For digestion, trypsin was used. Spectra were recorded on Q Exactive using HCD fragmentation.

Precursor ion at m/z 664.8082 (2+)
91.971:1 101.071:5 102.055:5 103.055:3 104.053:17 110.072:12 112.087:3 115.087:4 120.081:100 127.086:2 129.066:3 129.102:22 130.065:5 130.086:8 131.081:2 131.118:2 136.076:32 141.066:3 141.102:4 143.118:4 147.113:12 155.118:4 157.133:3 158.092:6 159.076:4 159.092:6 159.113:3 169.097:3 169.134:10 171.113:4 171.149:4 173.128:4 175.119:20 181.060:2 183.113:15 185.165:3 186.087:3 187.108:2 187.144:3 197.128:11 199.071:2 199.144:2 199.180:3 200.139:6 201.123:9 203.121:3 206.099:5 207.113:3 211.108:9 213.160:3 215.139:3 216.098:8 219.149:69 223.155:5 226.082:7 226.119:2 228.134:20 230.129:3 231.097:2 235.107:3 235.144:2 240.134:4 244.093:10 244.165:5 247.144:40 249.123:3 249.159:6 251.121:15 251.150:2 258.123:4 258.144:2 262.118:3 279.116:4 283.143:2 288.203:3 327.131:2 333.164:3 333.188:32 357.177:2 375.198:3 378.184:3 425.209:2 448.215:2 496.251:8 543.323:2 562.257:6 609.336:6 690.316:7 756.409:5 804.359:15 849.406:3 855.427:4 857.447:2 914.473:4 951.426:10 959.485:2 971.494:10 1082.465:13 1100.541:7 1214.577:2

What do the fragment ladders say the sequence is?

With m/z 664.8082 and charge 2+, the precursor has a neutral mass of 1327.602 Da.

The y-ion series, read from the C-terminus, with a start of 19.018 (water plus a proton):
y1 175.119: +156.101 = R
y3 333.188: +158.069 = a gap that fits A + S, or G + T (order open)
y4 448.215: +115.027 = D
y5 562.257: +114.042 = N
y6 690.316: +128.059 = Q
y7 804.359: +114.043 = N
y8 951.426: +147.067 = F
y9 1082.465: +131.039 = M
Last y -> MH+ (whole peptide): 246.14 = a gap that fits F + V (order open)

b series, read from the N-terminus, beginning at a proton (1.007):
b2 247.144: +246.137 = a gap that fits F + V (order open)
b3 378.184: +131.040 = M

What the steps support is <gap 246.137>MFNQND<gap 158.069>R; they leave the rest open.

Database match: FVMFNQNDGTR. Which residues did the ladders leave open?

Gap 246.137 -> FV (246.137)
Gap 158.069 -> GT (158.069)
The whole peptide comes to 1327.598 Da, against 1327.602 measured.

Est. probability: 0.99
Marked peaks:
- imm. Q, 101.07
- imm. M, 104.05
- imm. R-NH3, 112.09
- imm. F, 120.08
- int GT-CO, 131.08
- int GT-H2O, 141.07
- y1-NH3, 158.09
- int GT, 159.08
- y1, 175.12
- a2, 219.15
- b2, 247.14
- int MF-CO, 251.12
- int FN, 262.12
- int MF, 279.12
- y3, 333.19
- b3, 378.18
- y4, 448.22
- y5, 562.26
- y6, 690.32
- y7, 804.36
- y8, 951.43
- y9, 1082.47